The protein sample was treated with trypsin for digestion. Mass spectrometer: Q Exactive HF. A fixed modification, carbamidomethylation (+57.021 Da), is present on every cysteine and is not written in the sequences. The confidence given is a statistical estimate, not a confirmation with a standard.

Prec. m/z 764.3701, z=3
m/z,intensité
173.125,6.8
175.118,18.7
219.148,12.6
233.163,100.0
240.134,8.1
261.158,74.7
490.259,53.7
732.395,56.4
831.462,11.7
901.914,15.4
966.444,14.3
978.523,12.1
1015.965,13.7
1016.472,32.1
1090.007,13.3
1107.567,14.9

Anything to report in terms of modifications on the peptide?
No, nothing to report.

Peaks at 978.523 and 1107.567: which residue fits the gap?
The interval measures 129.044 and matches glutamate (E), residue mass 129.043.

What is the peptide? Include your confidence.
LFVEEKCYDEFVNKSVER (prob. 99%)

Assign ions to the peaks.
175.118: y1, 233.163: a2, 261.158: b2, 490.259: y4, 732.395: y6, 831.462: y7, 901.914: y14++, 966.444: y15++, 978.523: y8, 1015.965: y16++, 1016.472: y16++ iso1, 1107.567: y9

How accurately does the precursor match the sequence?
With a calculated m/z of 764.3719, the error comes to -2.4 ppm.